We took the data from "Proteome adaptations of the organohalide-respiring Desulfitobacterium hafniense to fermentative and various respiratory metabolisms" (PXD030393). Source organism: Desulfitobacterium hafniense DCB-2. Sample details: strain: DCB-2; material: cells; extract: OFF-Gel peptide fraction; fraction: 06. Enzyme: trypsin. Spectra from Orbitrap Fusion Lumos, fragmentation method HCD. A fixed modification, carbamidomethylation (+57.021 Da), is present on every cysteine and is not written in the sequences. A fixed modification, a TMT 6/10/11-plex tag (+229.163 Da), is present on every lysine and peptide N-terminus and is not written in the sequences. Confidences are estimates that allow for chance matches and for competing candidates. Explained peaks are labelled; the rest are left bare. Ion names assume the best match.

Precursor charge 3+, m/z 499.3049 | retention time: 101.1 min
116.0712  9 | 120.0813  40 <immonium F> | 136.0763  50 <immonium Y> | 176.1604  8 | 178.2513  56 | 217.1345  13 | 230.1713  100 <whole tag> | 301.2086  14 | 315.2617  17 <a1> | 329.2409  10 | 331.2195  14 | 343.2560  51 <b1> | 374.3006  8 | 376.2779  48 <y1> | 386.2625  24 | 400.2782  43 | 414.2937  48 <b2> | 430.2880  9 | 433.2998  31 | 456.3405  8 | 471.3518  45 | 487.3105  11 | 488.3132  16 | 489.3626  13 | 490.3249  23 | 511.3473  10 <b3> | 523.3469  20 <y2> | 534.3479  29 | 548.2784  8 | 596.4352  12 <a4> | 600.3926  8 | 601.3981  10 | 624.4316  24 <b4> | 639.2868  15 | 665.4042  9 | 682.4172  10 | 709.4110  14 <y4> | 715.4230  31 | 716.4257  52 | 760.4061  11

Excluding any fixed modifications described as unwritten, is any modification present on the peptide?
No, nothing to report.

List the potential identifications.
LAPLYGEFK (confident)

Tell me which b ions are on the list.
b1, b2, b3 and b4.

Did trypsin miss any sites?
No, none.

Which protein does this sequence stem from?
Peptidase M16 domain protein (Dhaf_3667, B8FQZ7), residues 201 to 209.